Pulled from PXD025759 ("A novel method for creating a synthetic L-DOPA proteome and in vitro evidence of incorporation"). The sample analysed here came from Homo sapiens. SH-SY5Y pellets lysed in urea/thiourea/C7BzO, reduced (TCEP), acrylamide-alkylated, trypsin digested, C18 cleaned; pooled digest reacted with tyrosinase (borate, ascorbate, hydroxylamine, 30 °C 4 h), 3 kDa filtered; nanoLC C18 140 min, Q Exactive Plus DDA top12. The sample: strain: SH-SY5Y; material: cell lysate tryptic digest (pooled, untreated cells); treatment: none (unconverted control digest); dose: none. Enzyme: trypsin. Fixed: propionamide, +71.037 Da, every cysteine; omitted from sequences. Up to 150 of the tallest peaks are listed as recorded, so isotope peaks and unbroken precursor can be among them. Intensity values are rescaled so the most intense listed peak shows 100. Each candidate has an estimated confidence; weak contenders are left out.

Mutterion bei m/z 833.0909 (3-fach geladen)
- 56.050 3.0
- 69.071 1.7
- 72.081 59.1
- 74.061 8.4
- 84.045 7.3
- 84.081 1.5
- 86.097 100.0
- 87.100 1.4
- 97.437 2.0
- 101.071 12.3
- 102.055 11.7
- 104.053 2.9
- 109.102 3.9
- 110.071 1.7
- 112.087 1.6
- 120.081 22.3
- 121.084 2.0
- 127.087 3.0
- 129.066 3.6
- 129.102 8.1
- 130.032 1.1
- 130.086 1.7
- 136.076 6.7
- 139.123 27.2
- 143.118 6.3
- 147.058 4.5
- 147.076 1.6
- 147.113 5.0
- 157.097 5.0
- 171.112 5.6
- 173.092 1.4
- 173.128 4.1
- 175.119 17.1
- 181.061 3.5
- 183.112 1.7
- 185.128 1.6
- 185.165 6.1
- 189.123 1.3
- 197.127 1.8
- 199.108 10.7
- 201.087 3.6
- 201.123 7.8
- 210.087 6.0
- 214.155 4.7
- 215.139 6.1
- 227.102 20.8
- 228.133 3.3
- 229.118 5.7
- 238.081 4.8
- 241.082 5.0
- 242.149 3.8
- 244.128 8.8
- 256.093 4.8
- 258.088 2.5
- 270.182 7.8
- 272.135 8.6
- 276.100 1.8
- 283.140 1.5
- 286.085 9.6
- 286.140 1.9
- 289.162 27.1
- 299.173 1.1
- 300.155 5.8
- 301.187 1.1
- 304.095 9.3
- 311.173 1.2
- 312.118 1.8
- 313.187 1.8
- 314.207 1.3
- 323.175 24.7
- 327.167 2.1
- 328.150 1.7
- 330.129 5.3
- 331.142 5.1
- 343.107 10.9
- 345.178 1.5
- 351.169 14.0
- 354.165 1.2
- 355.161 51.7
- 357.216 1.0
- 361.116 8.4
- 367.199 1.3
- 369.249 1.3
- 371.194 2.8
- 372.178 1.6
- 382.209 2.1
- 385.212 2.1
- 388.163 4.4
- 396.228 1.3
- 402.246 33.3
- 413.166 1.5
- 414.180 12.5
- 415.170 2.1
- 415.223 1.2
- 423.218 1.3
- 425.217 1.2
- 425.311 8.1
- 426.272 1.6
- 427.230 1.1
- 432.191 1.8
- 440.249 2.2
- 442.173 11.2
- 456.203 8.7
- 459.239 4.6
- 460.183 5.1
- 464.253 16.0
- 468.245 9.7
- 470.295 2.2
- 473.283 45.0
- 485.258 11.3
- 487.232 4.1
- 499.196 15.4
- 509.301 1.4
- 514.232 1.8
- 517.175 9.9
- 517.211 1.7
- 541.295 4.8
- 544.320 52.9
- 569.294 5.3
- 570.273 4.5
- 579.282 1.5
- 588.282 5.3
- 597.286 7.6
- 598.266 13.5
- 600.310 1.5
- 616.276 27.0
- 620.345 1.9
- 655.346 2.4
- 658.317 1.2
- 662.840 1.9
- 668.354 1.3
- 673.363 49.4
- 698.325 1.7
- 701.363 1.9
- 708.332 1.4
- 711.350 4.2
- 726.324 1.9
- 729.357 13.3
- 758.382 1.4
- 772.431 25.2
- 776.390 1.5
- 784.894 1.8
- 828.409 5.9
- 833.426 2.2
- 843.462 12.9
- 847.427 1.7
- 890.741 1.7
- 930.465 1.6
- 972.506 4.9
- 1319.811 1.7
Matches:
- ECGVGVIVTPEQIEEAVEAAINR | high, 99%
Elemental formula: C106H177N29O38S
Matched intensity: 71%
Cleavages seen: 16 of 22
Measured neutral mass: 2496.251 Da
Residues whose order the peaks leave open: E1-C2, V8-T9, P10-E14
Fragment ions: y1 175.12; y2 289.16; y3 402.25; y4 473.28; y5 544.32; y6 673.36; y7 772.43; y8 843.46; y9 972.51; y14²⁺ 784.89; b2 304.10; b3 361.12; b4 460.18; b5 517.21; b6 616.28; b7 729.36; y2-NH3 272.14; y6-H2O 655.35; y12-H2O²⁺ 662.84; y14-NH3²⁺ 776.39; b2-H2O 286.09; b3-H2O 343.11; b4-H2O 442.17; b5-H2O 499.20; b6-H2O 598.27; b7-H2O 711.35; a1 102.06; a2 276.10; a4 432.19; a6 588.28; a7 701.36; GV-CO internal 129.10; AV-CO internal 143.12; GV internal 157.10; AV internal 171.11; EA-CO internal 173.09; VT-CO internal 173.13; VT-H2O internal 183.11; AI internal 185.13; TP internal 199.11; EA internal 201.09; VT internal 201.12; QI-CO internal 214.16; PE internal 227.10; IN internal 228.13; VE internal 229.12; QI internal 242.15; GVI internal 270.18; AIN internal 299.17; EAV internal 300.16; EEA-H2O internal 312.12; GVGV internal 313.19; IVT internal 314.21; TPE internal 328.15; EEA internal 330.13; CGV internal 331.14; IEE-H2O internal 354.17; PEQ internal 355.16; VGVI internal 369.25; EQI internal 371.19; IEE internal 372.18; CGVG internal 388.16; PEQI internal 468.25; PEQIE internal 597.29; imm(V) 72.08; imm(T) 74.06; imm(E-H2O) 84.05; imm(L/I) 86.10; imm(Q) 101.07; imm(R-NH3) 112.09; imm(L/I) iso1 87.10